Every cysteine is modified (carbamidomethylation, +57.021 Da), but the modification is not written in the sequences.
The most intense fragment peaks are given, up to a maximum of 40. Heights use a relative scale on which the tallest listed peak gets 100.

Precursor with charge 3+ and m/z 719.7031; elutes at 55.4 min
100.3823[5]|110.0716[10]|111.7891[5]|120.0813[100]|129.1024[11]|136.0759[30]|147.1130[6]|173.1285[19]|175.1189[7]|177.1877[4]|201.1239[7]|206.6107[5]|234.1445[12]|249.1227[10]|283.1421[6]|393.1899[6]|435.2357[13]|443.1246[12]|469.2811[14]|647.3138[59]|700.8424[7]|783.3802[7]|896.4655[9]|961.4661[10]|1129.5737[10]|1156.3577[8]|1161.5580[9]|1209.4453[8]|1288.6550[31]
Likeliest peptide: LSTGFYVTPGTHIVESSFSK
Certainty: 90%
Not ruled out: none
Error: +3.9 ppm | Intensity explained: 56% | Cleavages seen: 6 of 19 | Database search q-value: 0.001 | Observed mass: 2156.087 Da | Order taken from the database: L1-S2, T3-T8, P9-H12, V14-F18
Fragment assignments: 110.0716 imm(H); 120.0813 imm(F); 129.1024 y(1)-H2O; 136.0759 imm(Y); 147.1130 y(1); 173.1285 a(2); 201.1239 b(2); 234.1445 y(2); 393.1899 int(PGTH); 783.3802 y(7); 896.4655 y(8); 1288.6550 y(12)

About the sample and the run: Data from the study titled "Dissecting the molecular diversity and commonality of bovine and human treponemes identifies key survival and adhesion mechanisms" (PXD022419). The sample: material: cell pellet. Digestion of the proteins employed trypsin. The experiment used Q Exactive as its mass spectrometer.